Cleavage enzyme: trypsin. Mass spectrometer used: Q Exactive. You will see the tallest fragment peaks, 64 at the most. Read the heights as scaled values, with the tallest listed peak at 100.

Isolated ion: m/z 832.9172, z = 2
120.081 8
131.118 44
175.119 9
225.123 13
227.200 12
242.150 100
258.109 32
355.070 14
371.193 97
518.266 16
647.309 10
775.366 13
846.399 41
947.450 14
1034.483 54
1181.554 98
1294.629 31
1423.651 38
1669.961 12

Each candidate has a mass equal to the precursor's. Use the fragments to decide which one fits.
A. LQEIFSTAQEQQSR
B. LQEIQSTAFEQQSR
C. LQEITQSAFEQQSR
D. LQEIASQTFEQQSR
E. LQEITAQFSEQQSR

LQEIFSTAQEQQSR, listed as A. Matched fragment ions of the b and y series: 11 for A, 7 for B, 7 for C, 7 for D and 7 for E.

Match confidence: 99%
Identified fragments: [(175.119, "y1"), (518.266, "y4"), (647.309, "y5"), (775.366, "y6"), (846.399, "y7"), (947.450, "y8"), (1034.483, "y9"), (1181.554, "y10"), (1294.629, "y11"), (242.150, "b2"), (371.193, "b3"), (225.123, "b2-NH3"), (258.109, "internal QE"), (120.081, "imm. F")]